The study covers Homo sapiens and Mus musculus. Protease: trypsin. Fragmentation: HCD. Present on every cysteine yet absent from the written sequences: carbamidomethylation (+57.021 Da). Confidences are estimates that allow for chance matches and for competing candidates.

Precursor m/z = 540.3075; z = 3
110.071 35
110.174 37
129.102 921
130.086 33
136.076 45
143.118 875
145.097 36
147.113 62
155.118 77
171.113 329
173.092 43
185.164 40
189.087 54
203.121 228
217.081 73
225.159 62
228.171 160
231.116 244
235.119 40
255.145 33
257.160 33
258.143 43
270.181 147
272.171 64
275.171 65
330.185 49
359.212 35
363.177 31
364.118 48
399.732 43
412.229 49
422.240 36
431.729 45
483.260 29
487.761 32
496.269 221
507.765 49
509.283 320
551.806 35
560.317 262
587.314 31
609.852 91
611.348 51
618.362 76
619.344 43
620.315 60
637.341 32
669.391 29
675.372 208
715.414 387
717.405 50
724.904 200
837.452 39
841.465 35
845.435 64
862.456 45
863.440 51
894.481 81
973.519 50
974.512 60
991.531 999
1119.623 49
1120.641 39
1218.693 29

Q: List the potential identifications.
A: GLVMVKPGSIQPHQK
ID confidence: 0.99

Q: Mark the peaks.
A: [(147.113, "y1"), (275.171, "y2"), (412.229, "y3"), (509.283, "y4"), (255.145, "y4++"), (637.341, "y5"), (837.452, "y7"), (894.481, "y8"), (991.531, "y9"), (496.269, "y9++"), (1119.623, "y10"), (560.317, "y10++"), (1218.693, "y11"), (609.852, "y11++"), (675.372, "y12++"), (724.904, "y13++"), (171.113, "b2"), (270.181, "b3"), (129.102, "y1-H2O"), (130.086, "y1-NH3"), (257.160, "y2-H2O"), (258.143, "y2-NH3"), (620.315, "y5-NH3"), (973.519, "y9-H2O"), (974.512, "y9-NH3"), (551.806, "y10-NH3++"), (143.118, "a2"), (203.121, "int VM-CO"), (228.171, "int VK"), (231.116, "int VM"), (235.119, "int PH"), (330.185, "int VMV"), (359.212, "int MVK"), (363.177, "int QPH"), (110.071, "immonium H")]